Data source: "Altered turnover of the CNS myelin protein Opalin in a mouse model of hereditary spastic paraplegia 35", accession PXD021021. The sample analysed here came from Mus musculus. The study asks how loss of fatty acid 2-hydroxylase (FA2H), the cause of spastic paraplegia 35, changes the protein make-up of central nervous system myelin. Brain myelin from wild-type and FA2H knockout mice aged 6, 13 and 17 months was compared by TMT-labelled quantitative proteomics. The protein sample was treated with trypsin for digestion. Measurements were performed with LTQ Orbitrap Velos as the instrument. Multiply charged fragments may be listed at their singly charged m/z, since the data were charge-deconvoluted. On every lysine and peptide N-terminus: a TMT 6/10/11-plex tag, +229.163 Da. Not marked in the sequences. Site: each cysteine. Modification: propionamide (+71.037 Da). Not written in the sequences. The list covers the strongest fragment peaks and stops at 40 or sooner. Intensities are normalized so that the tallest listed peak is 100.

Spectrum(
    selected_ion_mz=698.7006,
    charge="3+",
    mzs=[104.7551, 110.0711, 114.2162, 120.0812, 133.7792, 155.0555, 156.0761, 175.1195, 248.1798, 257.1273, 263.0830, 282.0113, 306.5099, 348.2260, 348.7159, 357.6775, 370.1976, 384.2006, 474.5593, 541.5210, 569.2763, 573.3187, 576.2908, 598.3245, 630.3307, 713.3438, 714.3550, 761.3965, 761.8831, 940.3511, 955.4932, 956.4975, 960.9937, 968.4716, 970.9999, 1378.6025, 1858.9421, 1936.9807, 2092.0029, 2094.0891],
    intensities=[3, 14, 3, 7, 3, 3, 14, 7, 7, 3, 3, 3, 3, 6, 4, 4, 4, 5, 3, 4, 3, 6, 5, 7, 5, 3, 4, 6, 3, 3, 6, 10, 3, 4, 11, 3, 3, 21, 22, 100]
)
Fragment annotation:
| m/z | ion |
|---|---|
| 175.12 | y1 +R |
| 348.23 | y3++ +KY |
| 761.40 | y10++ |
| 573.32 | b3 +DID |
| 630.33 | b4 +G |
| 384.20 | b5++ +H |
| 2094.09 | precursor |
| 110.07 | Imm-H |
Likeliest peptide: DIDGHMVCLDKYR
Estimated confidence: 0.90
PTMs: only the fixed ones; Calculated mass: 2093.0804 Da; Share of listed intensity explained: 45%; Backbone bonds with an ion: 5 of 12; Protein: Phospholipid hydroperoxide glutathione peroxidase GPX4 (Gpx4, O70325); Protein's organism: Mus musculus; Neutral mass: 2093.080 Da; Order not shown by the fragments: D1-D3, M6-D10, K11-Y12